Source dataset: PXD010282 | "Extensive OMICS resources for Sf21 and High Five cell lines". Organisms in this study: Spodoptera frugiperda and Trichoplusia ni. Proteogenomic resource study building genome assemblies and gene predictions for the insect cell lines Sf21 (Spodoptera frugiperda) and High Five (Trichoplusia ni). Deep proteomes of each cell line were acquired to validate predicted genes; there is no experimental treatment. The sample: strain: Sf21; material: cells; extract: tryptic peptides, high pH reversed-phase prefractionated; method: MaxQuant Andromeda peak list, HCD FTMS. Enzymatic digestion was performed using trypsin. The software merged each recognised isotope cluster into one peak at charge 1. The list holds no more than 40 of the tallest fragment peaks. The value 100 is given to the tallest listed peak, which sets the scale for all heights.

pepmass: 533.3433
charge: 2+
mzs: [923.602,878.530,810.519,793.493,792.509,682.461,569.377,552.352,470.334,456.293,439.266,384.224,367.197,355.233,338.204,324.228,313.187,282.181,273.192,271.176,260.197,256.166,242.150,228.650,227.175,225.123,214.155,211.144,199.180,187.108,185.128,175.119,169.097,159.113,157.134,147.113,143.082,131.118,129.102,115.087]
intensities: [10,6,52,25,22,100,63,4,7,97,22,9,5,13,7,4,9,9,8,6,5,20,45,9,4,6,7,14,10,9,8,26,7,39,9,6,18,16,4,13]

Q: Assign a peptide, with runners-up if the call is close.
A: AALQLLPALR
Match confidence: near certain, 99%

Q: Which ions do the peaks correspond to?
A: a2 (115.087), b2 (143.082), internal AL-28 (157.134), internal PA (169.097), y1 (175.119), internal AL (185.128), internal LL-28 (199.180), internal LP (211.144), internal LQ-28 (214.155), internal LL (227.175), internal LQ (242.150), b3 (256.166), y2-17 (271.176), internal LPA (282.181), internal ALQ (313.187), internal LLP (324.228), internal LQL (355.233), b4-17 (367.197), b4 (384.224), y4-17 (439.266), y4 (456.293), y5-17 (552.352), y5 (569.377), y6 (682.461), y7-17 (793.493), y7 (810.519), y8 (923.602)

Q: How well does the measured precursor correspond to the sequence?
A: Calc. m/z 533.3426, error +1.3 ppm.

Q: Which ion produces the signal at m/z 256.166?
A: Identity of m/z 256.166: b3 - the first 3 residues (AAL), charge 1+.

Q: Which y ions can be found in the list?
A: y1, y4, y5, y6, y7 and y8.